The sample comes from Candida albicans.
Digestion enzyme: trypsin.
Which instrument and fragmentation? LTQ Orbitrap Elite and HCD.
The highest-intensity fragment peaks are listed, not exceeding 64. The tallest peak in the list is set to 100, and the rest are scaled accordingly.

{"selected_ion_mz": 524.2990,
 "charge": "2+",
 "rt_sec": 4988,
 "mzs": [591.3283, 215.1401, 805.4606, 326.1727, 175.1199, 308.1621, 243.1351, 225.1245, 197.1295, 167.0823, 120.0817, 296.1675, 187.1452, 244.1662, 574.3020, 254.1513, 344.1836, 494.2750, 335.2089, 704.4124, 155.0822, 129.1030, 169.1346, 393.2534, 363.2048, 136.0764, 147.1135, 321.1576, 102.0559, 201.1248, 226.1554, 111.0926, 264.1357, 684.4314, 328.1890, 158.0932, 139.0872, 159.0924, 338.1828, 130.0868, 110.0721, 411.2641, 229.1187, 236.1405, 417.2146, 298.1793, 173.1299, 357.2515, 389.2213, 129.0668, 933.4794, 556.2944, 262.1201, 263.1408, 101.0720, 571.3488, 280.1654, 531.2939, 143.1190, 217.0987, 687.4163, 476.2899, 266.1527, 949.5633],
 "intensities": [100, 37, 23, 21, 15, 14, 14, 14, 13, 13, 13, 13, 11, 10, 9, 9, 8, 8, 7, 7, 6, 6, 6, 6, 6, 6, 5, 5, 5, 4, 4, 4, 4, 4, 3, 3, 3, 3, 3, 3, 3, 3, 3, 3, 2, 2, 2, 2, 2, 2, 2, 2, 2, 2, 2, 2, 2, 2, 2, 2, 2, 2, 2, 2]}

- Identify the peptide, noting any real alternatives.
  ELTIPGVYR [0.99]

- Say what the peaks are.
  102.0559 -> a1, 136.0764 -> Imm-Y, 155.0822 -> int PG, 158.0932 -> y1-NH3, 175.1199 -> y1, 215.1401 -> a2, 225.1245 -> b2-H2O, 243.1351 -> b2, 254.1513 -> int PGV, 263.1408 -> int VY, 296.1675 -> y5(2+), 321.1576 -> y2-NH3, 326.1727 -> b3-H2O, 338.1828 -> y2, 344.1836 -> b3, 417.2146 -> int PGVY, 494.2750 -> y4, 574.3020 -> y5-NH3, 591.3283 -> y5, 704.4124 -> y6, 805.4606 -> y7

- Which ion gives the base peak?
  It is y5 at m/z 591.3283: the last 5 residues (PGVYR), charge 1+.

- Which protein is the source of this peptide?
  Uncharacterized protein (CAALFM_C201690WA, Q5ALU6), residues 148 to 156.

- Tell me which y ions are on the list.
  y1, y2, y4, y5, y6 and y7.